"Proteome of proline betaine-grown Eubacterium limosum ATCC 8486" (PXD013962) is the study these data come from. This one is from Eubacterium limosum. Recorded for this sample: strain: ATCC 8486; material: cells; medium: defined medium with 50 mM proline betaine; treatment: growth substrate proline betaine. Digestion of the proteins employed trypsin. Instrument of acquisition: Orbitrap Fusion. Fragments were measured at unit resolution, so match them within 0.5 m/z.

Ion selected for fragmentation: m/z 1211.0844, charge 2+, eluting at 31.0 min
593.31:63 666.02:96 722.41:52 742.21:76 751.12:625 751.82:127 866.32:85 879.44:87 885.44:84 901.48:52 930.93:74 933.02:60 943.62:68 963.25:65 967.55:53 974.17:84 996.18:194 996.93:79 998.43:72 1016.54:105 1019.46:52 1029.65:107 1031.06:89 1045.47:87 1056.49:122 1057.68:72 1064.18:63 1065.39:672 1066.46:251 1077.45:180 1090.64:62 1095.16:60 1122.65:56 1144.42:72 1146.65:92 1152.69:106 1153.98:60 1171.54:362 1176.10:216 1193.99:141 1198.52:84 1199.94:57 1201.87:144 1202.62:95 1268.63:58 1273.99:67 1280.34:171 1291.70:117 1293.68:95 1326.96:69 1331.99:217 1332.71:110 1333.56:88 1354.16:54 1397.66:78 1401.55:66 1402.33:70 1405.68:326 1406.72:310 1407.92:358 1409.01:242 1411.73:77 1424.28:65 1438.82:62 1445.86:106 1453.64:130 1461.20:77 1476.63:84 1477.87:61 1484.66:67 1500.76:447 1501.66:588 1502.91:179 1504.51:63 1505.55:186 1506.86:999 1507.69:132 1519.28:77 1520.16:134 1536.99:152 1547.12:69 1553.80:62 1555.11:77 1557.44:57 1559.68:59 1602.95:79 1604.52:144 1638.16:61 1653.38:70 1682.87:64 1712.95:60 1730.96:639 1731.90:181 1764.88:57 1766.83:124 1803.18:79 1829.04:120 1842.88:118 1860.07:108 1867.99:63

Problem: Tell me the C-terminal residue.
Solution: It is lysine (K).

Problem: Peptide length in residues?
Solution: 21 amino acid residues.

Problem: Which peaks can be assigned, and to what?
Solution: y6 = 722.41; y11 = 1293.68; y13 +PE = 1520.16; y15 +PN = 1730.96; y15 2+ = 866.32; y16 +E = 1860.07; y18 2+ +VV = 1029.65; b14 = 1536.99; b16 +YE = 1829.04; y13-NH3 = 1502.91; y15-H2O = 1712.95; b15-NH3 = 1682.87; b17-H2O = 1867.99; y7 or b8-NH3 = 885.44; y15 M+1 = 1731.90

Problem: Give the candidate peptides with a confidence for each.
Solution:
1. EAYVVEPNPETHAVYEGIFEK 99%